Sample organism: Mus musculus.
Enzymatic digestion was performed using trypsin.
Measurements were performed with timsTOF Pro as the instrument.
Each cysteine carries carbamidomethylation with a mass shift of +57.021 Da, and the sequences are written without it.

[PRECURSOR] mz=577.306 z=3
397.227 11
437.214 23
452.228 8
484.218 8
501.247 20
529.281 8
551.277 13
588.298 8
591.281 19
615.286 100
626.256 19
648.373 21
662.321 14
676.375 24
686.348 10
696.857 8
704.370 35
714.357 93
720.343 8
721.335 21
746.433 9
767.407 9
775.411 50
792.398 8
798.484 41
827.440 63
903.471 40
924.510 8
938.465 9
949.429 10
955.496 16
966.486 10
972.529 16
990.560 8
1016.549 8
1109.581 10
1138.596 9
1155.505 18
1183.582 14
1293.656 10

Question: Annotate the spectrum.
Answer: 501.25 y3; 615.29 y4; 714.36 y5; 827.44 y6; 955.50 y7; 437.21 b4; 591.28 b6; 704.37 b7; 775.41 b8; 903.47 b9; 1016.55 b10; 696.86 b13^2; 484.22 y3-17; 938.47 y7-17; 676.38 a7

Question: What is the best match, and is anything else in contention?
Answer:
1. LGHEPGLAQLVNYYR - 0.99

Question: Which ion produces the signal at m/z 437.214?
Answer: That peak, m/z 437.214, is b4: the first 4 residues (LGHE), charge 1+.